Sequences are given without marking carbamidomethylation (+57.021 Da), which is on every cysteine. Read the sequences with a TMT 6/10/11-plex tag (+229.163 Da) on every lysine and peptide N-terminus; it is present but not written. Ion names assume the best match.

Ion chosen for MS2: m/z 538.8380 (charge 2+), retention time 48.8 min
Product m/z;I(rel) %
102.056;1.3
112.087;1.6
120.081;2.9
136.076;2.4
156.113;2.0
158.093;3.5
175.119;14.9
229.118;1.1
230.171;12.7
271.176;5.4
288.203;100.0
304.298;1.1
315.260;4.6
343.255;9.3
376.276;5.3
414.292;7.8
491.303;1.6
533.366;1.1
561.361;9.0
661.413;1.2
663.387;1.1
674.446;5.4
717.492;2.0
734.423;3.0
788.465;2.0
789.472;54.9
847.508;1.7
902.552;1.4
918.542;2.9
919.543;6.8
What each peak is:
mz,ion
288.203,y(2)
789.472,b(5)
175.119,y(1)
230.171,tag ion
343.255,b(1)
561.361,b(3)
414.292,b(2)
271.176,y(2)-NH3
674.446,b(4)
315.260,a(1)
158.093,y(1)-NH3
734.423,y(6)
120.081,Imm-F
112.087,Imm-R-NH3
902.552,b(6)
533.366,a(3)
663.387,y(5)
229.118,int(LD)
Plausible peptides:
1) LAFLDLR (likely)
2) LAFIDLR (unlikely)
I/L variants: identical fragment masses.
Precursor neutral mass: 1075.661 Da

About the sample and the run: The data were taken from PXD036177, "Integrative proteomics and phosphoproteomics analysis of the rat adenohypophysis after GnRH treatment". Derived from Rattus norvegicus. Sample details: material: adenohypophysis; multiplexed conditions: negative control and GnRH (gonadorelin) treated. Proteolytic enzyme: trypsin. These are HCD spectra acquired on Q Exactive HF.